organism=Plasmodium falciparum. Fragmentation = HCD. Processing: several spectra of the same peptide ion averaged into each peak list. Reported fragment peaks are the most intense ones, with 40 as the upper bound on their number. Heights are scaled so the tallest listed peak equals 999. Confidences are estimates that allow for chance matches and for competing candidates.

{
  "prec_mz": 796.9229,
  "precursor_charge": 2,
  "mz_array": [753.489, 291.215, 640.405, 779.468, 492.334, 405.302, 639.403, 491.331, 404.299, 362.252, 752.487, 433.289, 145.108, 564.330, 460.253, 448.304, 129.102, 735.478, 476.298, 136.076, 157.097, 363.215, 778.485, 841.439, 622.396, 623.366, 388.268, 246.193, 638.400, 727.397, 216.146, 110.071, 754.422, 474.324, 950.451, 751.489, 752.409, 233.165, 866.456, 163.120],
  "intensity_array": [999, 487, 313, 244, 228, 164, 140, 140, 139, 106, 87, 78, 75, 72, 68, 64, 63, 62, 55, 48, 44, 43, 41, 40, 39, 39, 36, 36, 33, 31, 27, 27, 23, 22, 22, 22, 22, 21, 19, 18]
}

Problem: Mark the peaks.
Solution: 136.076 Imm-Y | 145.108 tag ion | 216.146 b1 | 291.215 y1 | 362.252 y2 | 363.215 b2 | 433.289 y3 | 448.304 a3 | 476.298 b3 | 564.330 y4 | 623.366 b4 | 727.397 y5 | 752.409 b5 | 841.439 y6 | 866.456 b6

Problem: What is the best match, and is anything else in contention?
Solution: [+144.1021]-AFIFENYMAAK[+144.1021], high, 99%

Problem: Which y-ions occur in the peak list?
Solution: y1, y2, y3, y4, y5 and y6.

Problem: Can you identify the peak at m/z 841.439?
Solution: The ion observed at m/z 841.439 is y6. It represents the last 6 residues (NYMAAK), charge 1+.

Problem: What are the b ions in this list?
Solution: b1, b2, b3, b4, b5 and b6.